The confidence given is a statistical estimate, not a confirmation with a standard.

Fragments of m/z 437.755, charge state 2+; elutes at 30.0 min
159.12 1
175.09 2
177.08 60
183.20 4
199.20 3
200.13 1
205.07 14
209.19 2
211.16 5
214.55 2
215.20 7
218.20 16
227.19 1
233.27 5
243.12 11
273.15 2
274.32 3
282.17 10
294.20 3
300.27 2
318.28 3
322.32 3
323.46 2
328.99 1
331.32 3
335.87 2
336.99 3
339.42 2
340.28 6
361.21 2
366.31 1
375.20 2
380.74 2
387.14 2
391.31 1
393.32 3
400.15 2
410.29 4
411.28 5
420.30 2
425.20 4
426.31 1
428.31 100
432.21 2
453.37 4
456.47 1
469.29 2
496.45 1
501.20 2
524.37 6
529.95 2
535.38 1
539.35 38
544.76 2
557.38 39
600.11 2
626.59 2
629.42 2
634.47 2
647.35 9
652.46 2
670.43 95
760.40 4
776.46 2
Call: GFIEPIAK
Estimated confidence: very strong, 99%
PTMs: none | Formula: C42H67N9O11 | Calculated mass: 873.4960 Da | Explained intensity: 65% | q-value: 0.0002 | Observed mass: 873.495 Da | Order not shown by the fragments: G1-F2, A7-K8
Explained peaks:
159.12 1 ?
175.09 2 ?
177.08 60 a2
183.20 4 ?
199.20 3 ?
200.13 1 ?
205.07 14 b2
209.19 2 ?
211.16 5 ?
214.55 2 ?
215.20 7 ?
218.20 16 y2
227.19 1 ?
233.27 5 ?
243.12 11 ?
273.15 2 ?
274.32 3 ?
282.17 10 ?
294.20 3 ?
300.27 2 b3-H2O
318.28 3 b3
322.32 3 ?
323.46 2 ?
328.99 1 ?
331.32 3 y3
335.87 2 ?
336.99 3 ?
339.42 2 ?
340.28 6 ?
361.21 2 ?
366.31 1 ?
375.20 2 ?
380.74 2 ?
387.14 2 ?
391.31 1 ?
393.32 3 ?
400.15 2 ?
410.29 4 y4-H2O
411.28 5 y4-NH3
420.30 2 ?
425.20 4 ?
426.31 1 ?
428.31 100 y4
432.21 2 ?
453.37 4 ?
456.47 1 ?
469.29 2 ?
496.45 1 ?
501.20 2 ?
524.37 6 ?
529.95 2 ?
535.38 1 ?
539.35 38 ?
544.76 2 ?
557.38 39 y5
600.11 2 ?
626.59 2 ?
629.42 2 ?
634.47 2 ?
647.35 9 ?
652.46 2 ?
670.43 95 y6
760.40 4 ?
776.46 2 ?

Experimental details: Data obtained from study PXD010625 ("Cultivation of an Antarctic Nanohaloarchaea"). Sample conditions: run type: fraction series; organism: Candidatus Nanohaloarchaeum antarcticus with Halorubrum lacusprofundi (enrichment co-culture); material: cells (whole cell protein extract); extract: SDS-PAGE gel slice, in-gel trypsin digest; fraction: gel slice 52-95 kDa. Proteolysis: trypsin. Instrument = Orbitrap Fusion Lumos. The fragment scans are low resolution (about ±0.5 m/z).